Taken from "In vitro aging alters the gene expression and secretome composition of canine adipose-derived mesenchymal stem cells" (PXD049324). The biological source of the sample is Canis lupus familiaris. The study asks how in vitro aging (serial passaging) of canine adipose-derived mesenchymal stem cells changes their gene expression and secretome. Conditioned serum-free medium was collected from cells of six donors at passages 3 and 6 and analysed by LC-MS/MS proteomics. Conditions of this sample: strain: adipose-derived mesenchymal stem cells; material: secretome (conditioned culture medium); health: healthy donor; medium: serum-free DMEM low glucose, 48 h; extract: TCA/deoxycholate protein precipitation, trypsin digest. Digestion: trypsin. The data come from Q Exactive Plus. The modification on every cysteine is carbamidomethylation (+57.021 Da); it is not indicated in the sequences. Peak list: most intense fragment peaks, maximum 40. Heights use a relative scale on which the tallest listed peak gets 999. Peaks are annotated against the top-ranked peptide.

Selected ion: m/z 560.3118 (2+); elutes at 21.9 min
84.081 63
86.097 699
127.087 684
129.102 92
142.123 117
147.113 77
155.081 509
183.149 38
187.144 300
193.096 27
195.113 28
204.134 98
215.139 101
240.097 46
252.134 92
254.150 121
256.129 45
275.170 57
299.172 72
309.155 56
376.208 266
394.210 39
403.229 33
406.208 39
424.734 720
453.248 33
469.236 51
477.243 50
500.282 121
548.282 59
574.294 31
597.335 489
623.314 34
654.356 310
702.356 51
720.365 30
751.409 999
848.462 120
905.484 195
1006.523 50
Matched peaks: imm(K-NH3) 84.08; imm(L/I) 86.10; internal GP-CO 127.09; y1-H2O 129.10; y1 147.11; internal GP 155.08; a2 187.14; internal PP 195.11; y2 204.13; b2 215.14; internal GPP 252.13; b3-H2O 254.15; internal TGP 256.13; y3 275.17; y7++ 299.17; internal GPPG 309.16; y9++ 376.21; internal PPGAA 394.21; y5 403.23; internal PGPPG 406.21; y10++ 424.73; y11++ 453.25; internal PGPPGA 477.24; y6 500.28; y7 597.34; y8 654.36; y9 751.41; y10 848.46; y11 905.48; y12 1006.52
Proposed sequence: ITGPPGPPGAAGK
ID confidence: 99%
Mods: none | Formula: C50H82N14O15 | Bond coverage: 11 of 12 | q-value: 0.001 | Neutral mass: 1118.609 Da | Specificity: one end was not made by the enzyme | Residues the ladder does not order: G9-A10